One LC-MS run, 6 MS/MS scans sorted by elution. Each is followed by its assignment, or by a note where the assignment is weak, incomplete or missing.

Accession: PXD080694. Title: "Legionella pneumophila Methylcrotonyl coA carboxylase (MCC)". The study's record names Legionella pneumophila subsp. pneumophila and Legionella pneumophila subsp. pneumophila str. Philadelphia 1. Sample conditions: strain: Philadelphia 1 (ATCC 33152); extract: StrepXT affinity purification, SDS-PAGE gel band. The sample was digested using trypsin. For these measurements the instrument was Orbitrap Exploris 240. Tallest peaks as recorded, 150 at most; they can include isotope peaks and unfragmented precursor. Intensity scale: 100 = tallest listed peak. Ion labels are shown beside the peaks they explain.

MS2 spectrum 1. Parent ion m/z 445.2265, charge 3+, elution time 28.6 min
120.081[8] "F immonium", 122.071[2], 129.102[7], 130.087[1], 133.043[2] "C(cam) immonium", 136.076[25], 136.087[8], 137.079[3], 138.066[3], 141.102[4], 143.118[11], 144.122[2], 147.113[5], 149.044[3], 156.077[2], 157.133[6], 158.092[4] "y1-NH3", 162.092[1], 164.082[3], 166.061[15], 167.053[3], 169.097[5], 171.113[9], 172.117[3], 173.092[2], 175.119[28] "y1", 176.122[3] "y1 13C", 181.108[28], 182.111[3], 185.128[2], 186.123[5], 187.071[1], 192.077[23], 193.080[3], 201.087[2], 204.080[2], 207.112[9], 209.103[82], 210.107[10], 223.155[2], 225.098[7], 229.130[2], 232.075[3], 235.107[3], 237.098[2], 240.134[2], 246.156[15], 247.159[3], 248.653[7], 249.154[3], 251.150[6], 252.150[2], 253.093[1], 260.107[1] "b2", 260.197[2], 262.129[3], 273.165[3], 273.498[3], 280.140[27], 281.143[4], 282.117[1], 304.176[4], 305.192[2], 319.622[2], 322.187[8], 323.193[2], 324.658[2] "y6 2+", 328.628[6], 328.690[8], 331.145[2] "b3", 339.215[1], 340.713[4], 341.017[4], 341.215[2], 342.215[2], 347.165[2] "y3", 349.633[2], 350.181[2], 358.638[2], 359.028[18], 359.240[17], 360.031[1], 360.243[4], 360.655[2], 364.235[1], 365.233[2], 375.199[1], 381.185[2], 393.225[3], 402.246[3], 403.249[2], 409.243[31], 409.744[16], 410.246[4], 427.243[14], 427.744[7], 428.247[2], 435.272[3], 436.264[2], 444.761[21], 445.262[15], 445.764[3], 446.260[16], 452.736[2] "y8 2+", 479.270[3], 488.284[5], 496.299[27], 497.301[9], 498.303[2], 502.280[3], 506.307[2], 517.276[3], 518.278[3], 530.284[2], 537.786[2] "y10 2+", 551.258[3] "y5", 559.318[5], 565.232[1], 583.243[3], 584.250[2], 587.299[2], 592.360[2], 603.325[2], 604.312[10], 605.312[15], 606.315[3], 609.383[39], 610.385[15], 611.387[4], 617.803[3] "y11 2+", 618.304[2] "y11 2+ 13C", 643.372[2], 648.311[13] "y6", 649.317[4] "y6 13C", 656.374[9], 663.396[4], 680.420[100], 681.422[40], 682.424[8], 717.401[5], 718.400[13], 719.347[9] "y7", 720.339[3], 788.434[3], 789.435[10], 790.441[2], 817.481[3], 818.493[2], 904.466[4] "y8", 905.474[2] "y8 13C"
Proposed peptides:
  VC[Carbamidomethyl]AVK[Carbamidomethyl]APGFGDR 0.40
  something else 0.60

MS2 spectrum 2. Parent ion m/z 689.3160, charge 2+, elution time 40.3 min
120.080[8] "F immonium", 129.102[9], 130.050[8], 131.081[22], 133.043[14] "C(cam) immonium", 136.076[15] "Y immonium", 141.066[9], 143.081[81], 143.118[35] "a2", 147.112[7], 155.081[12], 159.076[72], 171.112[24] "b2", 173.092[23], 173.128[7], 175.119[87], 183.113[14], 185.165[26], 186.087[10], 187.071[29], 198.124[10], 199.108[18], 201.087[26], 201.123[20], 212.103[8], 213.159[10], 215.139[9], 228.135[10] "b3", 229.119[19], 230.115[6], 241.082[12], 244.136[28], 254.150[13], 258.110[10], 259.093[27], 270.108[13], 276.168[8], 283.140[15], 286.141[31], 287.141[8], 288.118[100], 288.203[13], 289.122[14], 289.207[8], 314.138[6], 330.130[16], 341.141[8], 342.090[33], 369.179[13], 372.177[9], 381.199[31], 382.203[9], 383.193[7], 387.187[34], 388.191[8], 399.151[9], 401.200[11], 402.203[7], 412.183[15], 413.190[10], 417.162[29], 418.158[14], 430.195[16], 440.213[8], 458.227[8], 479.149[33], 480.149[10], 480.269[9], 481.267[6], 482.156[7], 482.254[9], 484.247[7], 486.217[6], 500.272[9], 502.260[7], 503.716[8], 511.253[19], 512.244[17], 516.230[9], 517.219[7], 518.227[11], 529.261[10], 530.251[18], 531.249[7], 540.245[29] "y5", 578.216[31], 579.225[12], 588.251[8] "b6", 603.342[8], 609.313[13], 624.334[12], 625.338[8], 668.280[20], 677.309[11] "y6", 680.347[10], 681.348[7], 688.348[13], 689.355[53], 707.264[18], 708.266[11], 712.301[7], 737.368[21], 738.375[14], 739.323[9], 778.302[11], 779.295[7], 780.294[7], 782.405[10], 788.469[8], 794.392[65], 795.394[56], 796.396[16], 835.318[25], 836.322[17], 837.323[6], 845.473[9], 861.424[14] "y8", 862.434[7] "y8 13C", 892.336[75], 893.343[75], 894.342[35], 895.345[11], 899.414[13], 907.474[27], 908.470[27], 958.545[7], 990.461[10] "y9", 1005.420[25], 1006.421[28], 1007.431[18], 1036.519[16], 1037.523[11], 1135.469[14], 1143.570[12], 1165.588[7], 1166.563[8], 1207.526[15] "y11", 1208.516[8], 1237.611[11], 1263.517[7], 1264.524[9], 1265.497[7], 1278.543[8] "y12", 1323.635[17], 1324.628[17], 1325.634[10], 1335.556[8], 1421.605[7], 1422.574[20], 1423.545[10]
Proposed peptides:
  VAGC[Carbamidomethyl]EAIHPGYGF 0.80
  something else 0.20

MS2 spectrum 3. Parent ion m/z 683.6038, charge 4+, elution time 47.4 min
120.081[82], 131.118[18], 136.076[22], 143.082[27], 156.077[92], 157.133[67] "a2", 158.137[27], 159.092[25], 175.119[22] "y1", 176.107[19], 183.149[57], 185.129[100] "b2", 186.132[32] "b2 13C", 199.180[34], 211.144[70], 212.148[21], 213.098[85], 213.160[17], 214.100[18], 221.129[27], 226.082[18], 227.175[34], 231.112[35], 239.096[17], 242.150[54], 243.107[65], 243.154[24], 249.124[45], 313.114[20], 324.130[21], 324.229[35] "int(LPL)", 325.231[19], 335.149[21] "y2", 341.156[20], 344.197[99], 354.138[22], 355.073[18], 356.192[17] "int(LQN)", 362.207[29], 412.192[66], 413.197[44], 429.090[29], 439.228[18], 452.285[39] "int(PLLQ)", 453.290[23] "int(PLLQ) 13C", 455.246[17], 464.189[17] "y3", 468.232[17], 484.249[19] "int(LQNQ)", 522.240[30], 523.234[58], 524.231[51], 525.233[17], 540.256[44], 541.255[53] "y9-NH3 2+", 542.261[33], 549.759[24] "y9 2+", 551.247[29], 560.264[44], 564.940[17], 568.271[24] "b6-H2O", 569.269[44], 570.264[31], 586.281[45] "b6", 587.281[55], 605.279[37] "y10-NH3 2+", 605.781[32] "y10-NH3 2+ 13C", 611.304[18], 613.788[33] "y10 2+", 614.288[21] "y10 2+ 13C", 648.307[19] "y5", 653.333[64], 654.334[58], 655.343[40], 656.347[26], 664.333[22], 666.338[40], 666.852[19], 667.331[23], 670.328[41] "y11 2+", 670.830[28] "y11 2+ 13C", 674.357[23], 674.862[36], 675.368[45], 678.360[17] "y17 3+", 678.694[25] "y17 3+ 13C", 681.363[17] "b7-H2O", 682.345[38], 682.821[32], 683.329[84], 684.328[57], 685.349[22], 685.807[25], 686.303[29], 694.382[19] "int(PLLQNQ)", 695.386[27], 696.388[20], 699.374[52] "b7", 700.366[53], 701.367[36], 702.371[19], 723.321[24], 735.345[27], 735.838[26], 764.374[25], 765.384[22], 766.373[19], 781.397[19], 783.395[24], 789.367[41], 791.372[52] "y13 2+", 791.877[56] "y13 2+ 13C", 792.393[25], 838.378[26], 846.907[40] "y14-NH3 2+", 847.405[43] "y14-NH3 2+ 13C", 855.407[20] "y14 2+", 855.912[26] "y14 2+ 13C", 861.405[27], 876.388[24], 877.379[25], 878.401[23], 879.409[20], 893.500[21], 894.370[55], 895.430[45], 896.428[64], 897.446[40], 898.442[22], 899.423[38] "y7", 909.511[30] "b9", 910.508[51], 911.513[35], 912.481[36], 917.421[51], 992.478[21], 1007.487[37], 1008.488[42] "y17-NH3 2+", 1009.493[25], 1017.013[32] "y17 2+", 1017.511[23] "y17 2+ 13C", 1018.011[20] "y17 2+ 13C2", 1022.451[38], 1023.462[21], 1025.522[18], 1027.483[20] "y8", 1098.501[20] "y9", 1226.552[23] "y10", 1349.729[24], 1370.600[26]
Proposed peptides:
  IAANDTLPLLQNQIQAQGH[Carbamidomethyl]AIEC[Carbamidomethyl]R 0.70
  something else 0.30

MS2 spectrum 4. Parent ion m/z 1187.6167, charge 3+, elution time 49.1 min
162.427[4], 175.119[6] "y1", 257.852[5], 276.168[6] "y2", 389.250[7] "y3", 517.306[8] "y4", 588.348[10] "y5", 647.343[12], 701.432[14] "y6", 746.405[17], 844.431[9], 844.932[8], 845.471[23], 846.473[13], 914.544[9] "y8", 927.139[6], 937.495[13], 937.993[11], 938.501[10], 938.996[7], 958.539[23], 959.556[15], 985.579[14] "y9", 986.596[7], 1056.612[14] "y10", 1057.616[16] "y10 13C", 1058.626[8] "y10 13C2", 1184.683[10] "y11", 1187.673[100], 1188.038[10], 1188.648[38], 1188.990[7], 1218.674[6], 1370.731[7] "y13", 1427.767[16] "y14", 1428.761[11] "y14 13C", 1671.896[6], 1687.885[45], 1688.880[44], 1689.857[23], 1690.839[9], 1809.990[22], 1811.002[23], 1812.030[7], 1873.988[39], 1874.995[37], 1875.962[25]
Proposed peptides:
  AYAPRFLWAWPN[Deamidated]ARISVMGGEQAANVLAQITR selected as M+2 0.60
  AYAPRFLWAWPNARISVMGGEQAANVLAQITR selected as M+3 0.15
  AYAPRFIWAWPNARISVMGGEQAANVLAQITR selected as M+3 0.15

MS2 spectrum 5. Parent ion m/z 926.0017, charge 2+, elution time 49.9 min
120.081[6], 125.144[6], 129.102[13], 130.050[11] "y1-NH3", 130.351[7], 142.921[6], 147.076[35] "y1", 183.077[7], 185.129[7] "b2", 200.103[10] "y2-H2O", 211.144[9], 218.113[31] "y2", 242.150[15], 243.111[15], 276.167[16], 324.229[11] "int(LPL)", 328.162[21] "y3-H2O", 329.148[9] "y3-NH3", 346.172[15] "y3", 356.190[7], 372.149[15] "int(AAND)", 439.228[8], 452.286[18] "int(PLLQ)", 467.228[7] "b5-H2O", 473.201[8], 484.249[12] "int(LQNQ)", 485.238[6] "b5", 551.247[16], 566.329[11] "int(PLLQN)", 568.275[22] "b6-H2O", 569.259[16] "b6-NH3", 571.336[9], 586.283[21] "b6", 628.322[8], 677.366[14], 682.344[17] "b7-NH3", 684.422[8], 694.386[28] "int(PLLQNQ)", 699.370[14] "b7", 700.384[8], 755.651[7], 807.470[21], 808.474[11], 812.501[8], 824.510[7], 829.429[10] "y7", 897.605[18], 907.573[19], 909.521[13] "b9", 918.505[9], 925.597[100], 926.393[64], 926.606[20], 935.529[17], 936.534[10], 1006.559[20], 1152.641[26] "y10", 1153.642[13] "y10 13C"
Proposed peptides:
  IAANDTLPLLQNQIQAQ 0.99
Chemical formula: C80H135N23O27
Protein: Biotin carboxylase (lpg1829, Q5ZUG9)
Specificity: one end was not made by the enzyme

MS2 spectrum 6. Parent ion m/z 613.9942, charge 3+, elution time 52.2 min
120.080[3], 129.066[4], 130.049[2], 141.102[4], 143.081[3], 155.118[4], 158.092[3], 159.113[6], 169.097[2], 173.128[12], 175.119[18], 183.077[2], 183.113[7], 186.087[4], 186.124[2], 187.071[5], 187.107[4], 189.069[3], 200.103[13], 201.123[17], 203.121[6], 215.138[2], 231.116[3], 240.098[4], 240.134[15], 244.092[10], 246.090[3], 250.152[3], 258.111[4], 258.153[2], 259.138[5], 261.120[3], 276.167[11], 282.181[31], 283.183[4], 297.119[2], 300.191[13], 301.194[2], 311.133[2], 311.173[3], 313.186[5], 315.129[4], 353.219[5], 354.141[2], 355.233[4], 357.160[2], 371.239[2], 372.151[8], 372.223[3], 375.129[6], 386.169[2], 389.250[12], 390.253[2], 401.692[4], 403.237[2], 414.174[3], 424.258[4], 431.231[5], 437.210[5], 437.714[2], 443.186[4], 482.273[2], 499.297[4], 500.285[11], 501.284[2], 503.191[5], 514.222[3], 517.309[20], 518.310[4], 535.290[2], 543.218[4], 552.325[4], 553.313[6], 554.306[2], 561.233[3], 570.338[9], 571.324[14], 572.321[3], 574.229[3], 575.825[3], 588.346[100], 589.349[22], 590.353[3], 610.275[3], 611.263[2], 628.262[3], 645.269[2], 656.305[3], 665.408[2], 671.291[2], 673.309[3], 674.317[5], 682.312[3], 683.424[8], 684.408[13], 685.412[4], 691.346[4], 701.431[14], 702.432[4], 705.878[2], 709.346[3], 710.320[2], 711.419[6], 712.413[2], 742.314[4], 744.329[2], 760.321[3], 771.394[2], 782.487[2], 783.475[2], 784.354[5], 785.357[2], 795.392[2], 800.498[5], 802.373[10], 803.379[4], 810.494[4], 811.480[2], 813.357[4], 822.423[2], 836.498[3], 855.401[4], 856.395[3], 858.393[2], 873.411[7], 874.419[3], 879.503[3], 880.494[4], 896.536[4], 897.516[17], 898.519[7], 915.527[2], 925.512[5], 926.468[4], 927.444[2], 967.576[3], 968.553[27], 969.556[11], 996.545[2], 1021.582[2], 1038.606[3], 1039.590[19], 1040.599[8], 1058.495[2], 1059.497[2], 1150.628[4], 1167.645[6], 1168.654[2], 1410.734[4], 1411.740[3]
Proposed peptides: not identified